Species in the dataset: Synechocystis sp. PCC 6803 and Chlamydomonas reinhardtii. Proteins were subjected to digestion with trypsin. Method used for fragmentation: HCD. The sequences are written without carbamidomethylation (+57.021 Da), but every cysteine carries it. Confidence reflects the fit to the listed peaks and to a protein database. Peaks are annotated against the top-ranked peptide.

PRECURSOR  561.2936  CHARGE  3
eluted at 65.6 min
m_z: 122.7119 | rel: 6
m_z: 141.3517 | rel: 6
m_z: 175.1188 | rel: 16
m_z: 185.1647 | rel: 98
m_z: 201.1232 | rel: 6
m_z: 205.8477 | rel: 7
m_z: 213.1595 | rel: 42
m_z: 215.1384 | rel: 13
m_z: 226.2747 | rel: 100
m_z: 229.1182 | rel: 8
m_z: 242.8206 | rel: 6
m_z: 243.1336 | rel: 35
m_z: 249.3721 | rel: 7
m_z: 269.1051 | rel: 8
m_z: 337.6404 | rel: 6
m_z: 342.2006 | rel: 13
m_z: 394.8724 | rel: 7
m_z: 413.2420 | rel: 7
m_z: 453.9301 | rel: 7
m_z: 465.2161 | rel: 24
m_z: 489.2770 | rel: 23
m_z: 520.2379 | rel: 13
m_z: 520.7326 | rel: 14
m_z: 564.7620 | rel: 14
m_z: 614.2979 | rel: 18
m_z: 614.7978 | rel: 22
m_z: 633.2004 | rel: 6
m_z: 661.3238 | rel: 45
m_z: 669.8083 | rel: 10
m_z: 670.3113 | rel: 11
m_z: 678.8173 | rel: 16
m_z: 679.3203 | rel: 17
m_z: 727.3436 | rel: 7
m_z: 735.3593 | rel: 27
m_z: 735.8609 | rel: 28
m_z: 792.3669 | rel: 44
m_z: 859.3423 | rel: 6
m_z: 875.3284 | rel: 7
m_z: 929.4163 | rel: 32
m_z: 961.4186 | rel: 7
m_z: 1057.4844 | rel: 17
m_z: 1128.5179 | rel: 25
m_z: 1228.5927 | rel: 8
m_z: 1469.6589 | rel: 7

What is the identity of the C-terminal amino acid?
R, that is, arginine.

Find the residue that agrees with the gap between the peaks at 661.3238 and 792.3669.
gap=131.0431; residue=methionine (M); residue mass=131.0405

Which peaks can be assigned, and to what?
175.12  y1
489.28  y4
661.32  y6
792.37  y7
929.42  y8
465.22  y8 2+
1057.48  y9
1128.52  y10
564.76  y10 2+
614.30  y11 2+
678.82  y12 2+
735.36  y13 2+
213.16  b2
520.24  y9-H2O 2+
520.73  y9-NH3 2+
669.81  y12-H2O 2+
670.31  y12-NH3 2+
185.16  a2
201.12  int. TV
215.14  int. LE-CO
229.12  int. EV
243.13  int. LE
269.11  int. HM
342.20  int. VLE
413.24  int. LEVA
614.80  y11 2+ isotope
679.32  y12 2+ isotope
735.86  y13 2+ isotope

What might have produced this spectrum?
LVLEVAQHMGDNTVR
Certainty: high, 99%

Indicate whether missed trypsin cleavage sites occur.
Missed sites: 0.

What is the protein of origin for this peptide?
ATP synthase subunit beta, mitochondrial (ATP2, P38482, Chlamydomonas reinhardtii), residues 72 to 86.

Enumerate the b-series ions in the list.
b2.